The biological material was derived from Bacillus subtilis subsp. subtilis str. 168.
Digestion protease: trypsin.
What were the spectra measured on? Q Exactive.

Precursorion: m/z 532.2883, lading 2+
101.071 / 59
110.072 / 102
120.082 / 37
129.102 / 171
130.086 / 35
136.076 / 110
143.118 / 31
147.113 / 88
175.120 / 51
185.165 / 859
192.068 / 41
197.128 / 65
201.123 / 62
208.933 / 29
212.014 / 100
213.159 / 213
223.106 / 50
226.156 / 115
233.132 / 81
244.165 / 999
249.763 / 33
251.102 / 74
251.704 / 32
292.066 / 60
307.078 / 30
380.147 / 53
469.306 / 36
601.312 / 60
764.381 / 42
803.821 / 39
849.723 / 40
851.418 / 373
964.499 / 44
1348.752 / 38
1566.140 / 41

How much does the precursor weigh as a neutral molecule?
1062.562 Da, the result of (m/z minus 1.00728) times 2.

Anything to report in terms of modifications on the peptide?
No reportable modification.

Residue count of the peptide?
The peptide has 9 residues.

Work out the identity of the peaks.
mz,ion
147.113,y1
244.165,y2
601.312,y5
764.381,y6
851.418,y7
964.499,y8
213.159,b2
129.102,y1-18
130.086,y1-17
226.156,y2-18
185.165,a2
201.123,int LS
223.106,int SY-28
251.102,int SY
380.147,int SYE
136.076,Imm-Y

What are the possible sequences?
VLSYELDPK
Estimated probability: 0.99